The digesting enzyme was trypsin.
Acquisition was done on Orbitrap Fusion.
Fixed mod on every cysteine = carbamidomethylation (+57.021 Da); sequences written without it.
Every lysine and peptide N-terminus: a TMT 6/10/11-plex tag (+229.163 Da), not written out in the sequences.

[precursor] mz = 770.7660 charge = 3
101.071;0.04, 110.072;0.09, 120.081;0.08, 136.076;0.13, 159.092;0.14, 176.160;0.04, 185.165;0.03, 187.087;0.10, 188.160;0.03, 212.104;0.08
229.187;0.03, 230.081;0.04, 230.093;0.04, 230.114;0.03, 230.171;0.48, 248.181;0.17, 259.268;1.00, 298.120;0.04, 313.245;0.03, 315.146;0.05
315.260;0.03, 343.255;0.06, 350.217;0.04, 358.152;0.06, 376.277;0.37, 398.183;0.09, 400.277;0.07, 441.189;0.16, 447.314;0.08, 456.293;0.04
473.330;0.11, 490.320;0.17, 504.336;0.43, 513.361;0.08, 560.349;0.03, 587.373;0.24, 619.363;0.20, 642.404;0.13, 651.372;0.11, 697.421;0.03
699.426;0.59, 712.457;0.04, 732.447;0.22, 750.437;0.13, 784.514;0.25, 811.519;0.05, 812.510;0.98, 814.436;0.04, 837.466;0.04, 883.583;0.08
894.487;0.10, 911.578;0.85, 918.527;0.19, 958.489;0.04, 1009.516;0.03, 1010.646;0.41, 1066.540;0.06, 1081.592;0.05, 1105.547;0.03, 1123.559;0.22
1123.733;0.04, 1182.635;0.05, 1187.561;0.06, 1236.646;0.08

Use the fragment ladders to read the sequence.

The precursor appears at m/z 770.7660 with charge 3+; its neutral mass is 2309.276 Da.

y ions in order from the C-terminus, measured from water plus a proton (19.018):
y1 376.277: +357.259 = K(+229.16)
y2 447.314: +71.037 = A
y3 504.336: +57.022 = G
y4 651.372: +147.036 = M(+15.99)
y5 814.436: +163.064 = Y
y7 958.489: +144.053 = a gap, perhaps G + S
y? 1187.561: +229.072 = a gap, perhaps D + N
From the final y ion to the whole peptide (MH+): 1122.72 = a gap (residues unknown)

b series (read from the N-terminus; start 1.007, a proton):
b1 343.255: +342.248 = L/I with the terminal +229.16
b2 400.277: +57.022 = G
b3 513.361: +113.084 = L/I
b4 642.404: +129.043 = E
b5 699.426: +57.022 = G
b6 812.510: +113.084 = L/I
b7 911.578: +99.068 = V
b8 1010.646: +99.068 = V
b9 1123.733: +113.087 = L/I

The steps fix LGLEGLVVL[229.072 Da][144.053 Da]YM[Oxidation]GAK, where a mass stands for residues that they leave open. L is written for L/I.

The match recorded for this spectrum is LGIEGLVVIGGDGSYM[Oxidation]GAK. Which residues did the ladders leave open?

GGD accounts for the 229.072 gap (calc. 229.070).
GS accounts for the 144.053 gap (calc. 144.053).
Its calculated mass is 2309.271 Da, and the precursor gives 2309.276.

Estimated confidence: very strong, 99%
Ion assignments:
| m/z | ion |
|---|---|
| 376.28 | y1 |
| 447.31 | y2 |
| 504.34 | y3 |
| 651.37 | y4 |
| 814.44 | y5 |
| 958.49 | y7 |
| 1187.56 | y10 |
| 343.26 | b1 |
| 400.28 | b2 |
| 513.36 | b3 |
| 642.40 | b4 |
| 699.43 | b5 |
| 812.51 | b6 |
| 911.58 | b7 |
| 1010.65 | b8 |
| 1123.73 | b9 |
| 587.37 | y4-CH4SO |
| 750.44 | y5-CH4SO |
| 837.47 | y6-CH4SO |
| 894.49 | y7-CH4SO |
| 1009.52 | y8-CH4SO |
| 1066.54 | y9-CH4SO |
| 1123.56 | y10-CH4SO |
| 1236.65 | y11-CH4SO |
| 315.26 | a1 |
| 784.51 | a6 |
| 883.58 | a7 |
| 136.08 | immonium Y |
| 230.17 | cleaved tag |